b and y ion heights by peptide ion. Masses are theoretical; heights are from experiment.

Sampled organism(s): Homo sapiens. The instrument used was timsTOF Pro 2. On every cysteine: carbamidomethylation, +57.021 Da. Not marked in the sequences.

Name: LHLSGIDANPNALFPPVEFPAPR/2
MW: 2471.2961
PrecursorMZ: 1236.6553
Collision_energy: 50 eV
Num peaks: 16
364.2343 50 b3
440.2616 62 y4
587.3300 84 y5
621.3719 26 b6
716.3726 51 y6
736.3988 70 b7
807.4359 25 b8
912.4938 26 y8
921.4789 100 b9
1009.5466 67 y9
1018.5316 62 b10
1132.5746 38 b11
1156.6150 13 y10
1269.6990 30 y11
1463.7642 55 b14
1665.8748 60 y15

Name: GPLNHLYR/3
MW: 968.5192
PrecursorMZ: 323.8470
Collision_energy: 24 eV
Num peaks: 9
294.6663 68 y4++
338.1823 33 y2
351.6877 49 y5++
408.2298 77 y6++
451.2664 68 y3
519.2674 29 b5
588.3253 93 y4
702.3682 100 y5
815.4523 88 y6

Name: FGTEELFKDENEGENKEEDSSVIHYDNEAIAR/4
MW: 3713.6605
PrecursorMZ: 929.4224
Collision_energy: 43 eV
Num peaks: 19
435.1874 73 b4
544.7596 85 y9++
564.2300 35 b5
601.3016 63 y10++
673.3628 64 y6
788.3897 56 y7
795.3813 7 y14++
824.3825 54 b7
924.4240 75 y16++
951.4531 29 y8
952.4775 50 b8
988.4714 87 y17++
1063.4635 7 b18++
1067.5044 25 b9
1088.5120 45 y9
1138.5249 37 y20++
1196.5470 18 b10
1208.0089 50 b21++
1314.0852 100 b23++

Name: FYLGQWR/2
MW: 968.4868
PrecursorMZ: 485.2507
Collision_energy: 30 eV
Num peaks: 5
311.1390 47 b2
489.2568 32 y3
546.2783 50 y4
659.3624 100 y5
822.4257 40 y6

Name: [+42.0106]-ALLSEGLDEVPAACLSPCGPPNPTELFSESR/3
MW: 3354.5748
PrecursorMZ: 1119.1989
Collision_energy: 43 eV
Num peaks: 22
262.1510 100 y2
340.2231 67 b3
427.2551 33 b4
478.2256 60 y4
613.3192 55 b6
715.8492 57 y13++
726.4033 77 b7
738.3781 52 y6
841.4302 53 b8
844.3909 69 y15++
970.4728 38 b9
1065.5211 45 y9
1069.5411 41 b10
1095.5013 92 y20++
1144.0277 49 y21++
1179.5641 44 y10
1193.5619 89 y22++
1258.0833 92 y23++
1315.5967 48 y24++
1508.6868 8 y28++
1621.7709 7 y30++
1687.7744 27 y15

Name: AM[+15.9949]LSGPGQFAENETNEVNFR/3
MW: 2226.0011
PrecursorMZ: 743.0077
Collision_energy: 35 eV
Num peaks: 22
219.0798 75 b2
322.1874 31 y2
332.1638 52 b3
419.1959 98 b4
436.2303 54 y3
476.2173 16 b5
535.2987 77 y4
630.2916 59 b7
664.3413 58 y5
758.3502 100 b8
778.3842 37 y6
879.4319 83 y7
904.9136 52 y16++
905.4186 57 b9
948.4296 71 y17++
976.4557 7 b10
1004.9716 39 y18++
1008.4745 19 y8
1105.4983 41 b11
1122.5175 35 y9
1251.5601 39 y10
1322.5972 45 y11